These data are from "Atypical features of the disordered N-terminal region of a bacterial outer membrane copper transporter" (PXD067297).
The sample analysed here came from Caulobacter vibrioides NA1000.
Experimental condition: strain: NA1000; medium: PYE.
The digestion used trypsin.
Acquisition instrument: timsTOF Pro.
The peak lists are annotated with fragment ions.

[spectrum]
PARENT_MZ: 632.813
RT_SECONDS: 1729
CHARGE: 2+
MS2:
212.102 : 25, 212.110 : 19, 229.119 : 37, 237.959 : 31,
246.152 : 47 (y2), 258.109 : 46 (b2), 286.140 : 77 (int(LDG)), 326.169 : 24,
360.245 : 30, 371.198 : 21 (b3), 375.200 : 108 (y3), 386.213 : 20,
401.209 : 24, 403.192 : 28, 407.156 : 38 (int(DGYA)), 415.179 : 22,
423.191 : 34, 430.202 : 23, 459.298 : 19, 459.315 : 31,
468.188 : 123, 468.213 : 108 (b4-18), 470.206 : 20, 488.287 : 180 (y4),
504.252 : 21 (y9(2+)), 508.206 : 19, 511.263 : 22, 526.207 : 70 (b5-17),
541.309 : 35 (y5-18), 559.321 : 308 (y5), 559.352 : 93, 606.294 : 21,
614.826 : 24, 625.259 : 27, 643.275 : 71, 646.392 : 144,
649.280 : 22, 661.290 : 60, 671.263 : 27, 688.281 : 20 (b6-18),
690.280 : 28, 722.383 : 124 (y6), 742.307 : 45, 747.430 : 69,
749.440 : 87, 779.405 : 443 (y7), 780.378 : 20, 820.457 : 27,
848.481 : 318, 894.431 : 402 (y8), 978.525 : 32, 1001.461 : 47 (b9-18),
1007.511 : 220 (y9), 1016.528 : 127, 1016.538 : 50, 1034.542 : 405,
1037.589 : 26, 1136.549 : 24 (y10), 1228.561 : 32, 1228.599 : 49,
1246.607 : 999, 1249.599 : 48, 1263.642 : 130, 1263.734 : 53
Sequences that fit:
* QELDGYALEAR: 0.99
Calculated monoisotopic mass: 1263.6095 Da | Explained intensity: 39% | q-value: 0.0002 | From protein: Probable ATP-binding protein YbiT (CCNA_01050, A0A0H3C5C8) | Species: Caulobacter vibrioides | Observed mass: 1263.611 Da | Cleavage: one end was not made by the enzyme | Residues whose order the peaks leave open: A10-R11